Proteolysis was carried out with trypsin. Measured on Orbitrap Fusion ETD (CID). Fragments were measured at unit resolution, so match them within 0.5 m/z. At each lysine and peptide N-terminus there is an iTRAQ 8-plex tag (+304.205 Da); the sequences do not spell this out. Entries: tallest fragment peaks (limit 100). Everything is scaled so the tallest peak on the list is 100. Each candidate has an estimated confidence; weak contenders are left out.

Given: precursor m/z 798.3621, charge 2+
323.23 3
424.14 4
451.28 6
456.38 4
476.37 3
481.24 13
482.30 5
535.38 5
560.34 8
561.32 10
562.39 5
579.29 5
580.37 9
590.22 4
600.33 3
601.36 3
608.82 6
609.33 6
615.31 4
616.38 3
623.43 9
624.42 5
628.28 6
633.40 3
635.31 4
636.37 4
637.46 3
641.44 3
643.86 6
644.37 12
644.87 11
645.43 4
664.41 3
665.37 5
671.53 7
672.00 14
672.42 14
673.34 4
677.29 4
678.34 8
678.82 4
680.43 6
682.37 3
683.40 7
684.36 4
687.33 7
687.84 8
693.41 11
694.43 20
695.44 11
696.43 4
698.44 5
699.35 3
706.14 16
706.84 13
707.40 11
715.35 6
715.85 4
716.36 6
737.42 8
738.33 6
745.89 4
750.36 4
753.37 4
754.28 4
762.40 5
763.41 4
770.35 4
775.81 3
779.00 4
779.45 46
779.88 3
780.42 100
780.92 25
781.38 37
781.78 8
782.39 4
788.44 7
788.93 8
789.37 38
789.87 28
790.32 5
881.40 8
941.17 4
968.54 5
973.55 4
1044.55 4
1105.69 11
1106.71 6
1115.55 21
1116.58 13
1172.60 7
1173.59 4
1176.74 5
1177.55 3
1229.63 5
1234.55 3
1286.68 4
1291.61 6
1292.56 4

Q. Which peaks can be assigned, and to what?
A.
y5	424.14
y6 +G	481.24
y7 +F	628.28
y8 +S	715.35
y12	973.55
y15 +GGF	1234.55
b3 +GGG	476.37
b4 +F	623.43
b5 +G	680.43
b6 +G	737.42
b8 +GS	881.40
b9 +S	968.54
b10 +F	1115.55
b11 +G	1172.60
b12 +G	1229.63
b13 +G	1286.68
p-H2O 2+	789.37
y6 13C	482.30
b10 13C	1116.58
b11 13C	1173.59

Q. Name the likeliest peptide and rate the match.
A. GGGFGGGSSFGGGSGF
Conf.: very likely
Other candidates: -